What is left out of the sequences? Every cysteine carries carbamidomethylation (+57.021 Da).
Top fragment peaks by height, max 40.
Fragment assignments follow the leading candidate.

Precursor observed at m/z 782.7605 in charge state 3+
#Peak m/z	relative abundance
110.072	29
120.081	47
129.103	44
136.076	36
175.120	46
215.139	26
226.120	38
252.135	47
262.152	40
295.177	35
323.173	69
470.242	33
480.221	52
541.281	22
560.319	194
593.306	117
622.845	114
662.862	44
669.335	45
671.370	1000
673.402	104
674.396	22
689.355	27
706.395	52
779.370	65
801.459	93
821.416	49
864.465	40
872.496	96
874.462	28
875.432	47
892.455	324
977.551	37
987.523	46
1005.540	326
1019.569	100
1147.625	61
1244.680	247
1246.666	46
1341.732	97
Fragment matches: {"immonium H": 110.07, "immonium F": 120.08, "y1": 175.12, "internal-PGA": 226.12, "internal-PPG": 252.14, "y2": 262.15, "internal-PPGA": 323.17, "internal-PPGAF": 470.24, "b4": 480.22, "internal-PPGAFA": 541.28, "y5": 560.32, "b5": 593.31, "y12 2+": 622.85, "y13-NH3 2+": 662.86, "y13 2+": 671.37, "y6": 673.40, "b6": 706.40, "y7": 801.46, "b7": 821.42, "a8": 864.47, "y8": 872.50, "b8-NH3": 875.43, "b8": 892.46, "a9": 977.55, "b9-H2O": 987.52, "b9": 1005.54, "y9": 1019.57, "y11": 1147.63, "y12": 1244.68, "y13": 1341.73}
Possible sequences:
  LDHNLIDALPPGAFAQLGQLSR | secure
Monoisotopic mass: 2345.2492 Da; Bond coverage: 15 of 21; From protein: Leucine-rich repeat and fibronectin type-III domain-containing protein 4 (LRFN4, Q6PJG9); Position in protein: 176-197; Observed mass: 2345.260 Da; Residues the ladder does not order: L1-N4, G12-A13, G18-L20

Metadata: The sample was sourced from Homo sapiens. The fragments were produced by HCD.